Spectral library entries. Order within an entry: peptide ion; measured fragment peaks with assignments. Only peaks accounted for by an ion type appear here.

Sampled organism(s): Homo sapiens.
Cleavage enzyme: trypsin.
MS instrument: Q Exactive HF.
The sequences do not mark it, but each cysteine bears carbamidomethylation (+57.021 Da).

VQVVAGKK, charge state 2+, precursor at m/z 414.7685
129.102,100% y1-H2O
130.086,14% y1-NH3
147.112,22% y1
171.150,3% int VV-CO
186.123,32% int GK
199.144,4% int VV
200.139,4% a2
211.108,30% b2-NH3
228.134,66% b2
257.161,19% int AGK
275.208,7% y2
310.175,4% b3-NH3
327.202,14% b3
332.228,16% y3
356.228,16% int VAGK
356.725,17% y7-NH3++
403.266,33% y4
502.335,33% y5
601.403,71% y6
712.435,18% y7-NH3
729.457,15% y7
Certainty: almost certain, 99%

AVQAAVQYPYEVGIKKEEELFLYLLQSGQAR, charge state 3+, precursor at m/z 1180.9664
101.071,43% immonium Q
143.118,47% a2
171.113,38% b2
172.109,9% int QA-CO
175.119,8% y1
200.103,27% int QA
228.134,15% int VQ
242.150,7% int LQ
271.140,34% int QAA
299.172,82% b3
353.181,15% b4-NH3
370.209,87% b4
390.167,13% int PYE
413.253,27% a5
424.225,8% b5-NH3
441.245,100% b5
500.259,7% y5-H2O
518.270,26% y5
540.317,30% b6
646.325,40% y6
659.340,12% int PYEVGI
668.378,12% b7
759.408,40% y7
872.487,47% y8
1035.558,58% y9
1148.633,36% y10
1295.703,25% y11
1355.711,37% y23++
1492.766,34% y25-NH3++
1924.015,10% y16
Certainty: almost certain, 99%

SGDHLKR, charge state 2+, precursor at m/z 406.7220
110.072,83% immonium H
112.087,5% immonium R-NH3
117.066,6% a2
145.061,15% b2
158.092,8% y1-NH3
175.119,100% y1
260.087,4% b3
277.182,74% y4++
303.213,36% y2
325.690,7% y5-H2O++
334.695,14% y5++
363.204,22% y6++
397.148,17% b4
397.716,22% precursor-H2O++
416.297,53% y3
510.231,6% b5
553.357,22% y4
668.381,6% y5
Certainty: almost certain, 99%

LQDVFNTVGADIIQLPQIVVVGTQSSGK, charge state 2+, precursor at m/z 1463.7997
120.081,6% immonium F
204.135,3% y2
216.098,3% int NT
226.118,7% int PQ
242.149,13% b2
244.092,8% int QD
262.119,6% int FN
291.166,10% y3
339.205,12% int QLP
343.159,12% int QDV
345.155,7% int FNT-H2O
357.177,36% b3
362.172,6% int DVF
363.167,8% int FNT
378.200,17% y4
428.250,13% a4
438.272,16% int PQIV
456.242,16% b4
489.231,7% y5-NH3
506.256,13% y5
607.305,11% y6
636.404,7% int PQIVVV
646.318,7% y7-H2O
664.325,100% y7
700.325,7% b6-NH3
763.394,54% y8
800.390,12% b7-H2O
801.377,10% b7-NH3
818.402,9% b7
862.461,51% y9
899.455,9% b8-H2O
900.443,11% b8-NH3
917.470,3% b8
961.530,32% y10
1160.547,6% b11
1281.708,4% y13-H2O
1282.695,6% y13-NH3
1299.727,92% y13
1412.808,22% y14
1523.835,7% y15-NH3
1653.968,11% y16
2010.108,7% y20
Certainty: almost certain, 99%